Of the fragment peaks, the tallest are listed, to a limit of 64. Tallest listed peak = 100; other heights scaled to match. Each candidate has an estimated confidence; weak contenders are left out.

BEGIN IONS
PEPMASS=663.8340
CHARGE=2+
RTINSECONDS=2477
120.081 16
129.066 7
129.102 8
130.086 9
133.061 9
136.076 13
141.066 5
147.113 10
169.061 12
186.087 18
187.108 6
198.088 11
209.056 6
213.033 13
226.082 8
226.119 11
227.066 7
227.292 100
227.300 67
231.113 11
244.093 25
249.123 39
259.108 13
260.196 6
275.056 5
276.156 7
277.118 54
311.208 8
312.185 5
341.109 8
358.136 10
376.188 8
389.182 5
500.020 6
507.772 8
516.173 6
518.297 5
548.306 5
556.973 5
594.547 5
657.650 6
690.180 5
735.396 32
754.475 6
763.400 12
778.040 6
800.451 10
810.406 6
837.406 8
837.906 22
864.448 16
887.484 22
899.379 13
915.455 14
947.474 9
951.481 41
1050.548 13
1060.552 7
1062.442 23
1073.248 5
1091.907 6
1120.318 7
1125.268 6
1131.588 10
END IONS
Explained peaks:
y1	147.113
y2	260.196
y6	763.400
y7	864.448
y8	951.481
y9	1050.548
b2	277.118
b3	376.188
y1-H2O	129.102
y1-NH3	130.086
y7-CH4SO	800.451
y8-CH4SO	887.484
b2-H2O	259.108
a2	249.123
F immonium	120.081
Proposed sequence: EFVSTVM(+15.99)EQLK
Estimated confidence: 99%
Modified residues: oxidation on M7; Elemental formula: C58H95N13O20S; Precursor mass error: -0.2 ppm; Share of listed intensity explained: 31%; Bond coverage: 6 of 10; Protein's organism: Homo sapiens; Observed mass: 1325.653 Da; Residues the ladder does not order: E1-F2, V6-Q9

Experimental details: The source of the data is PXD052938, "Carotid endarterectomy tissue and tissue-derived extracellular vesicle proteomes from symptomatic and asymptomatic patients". Species sampled: Homo sapiens. Enzyme: trypsin. MS/MS on Orbitrap Exploris 480, fragmentation by HCD.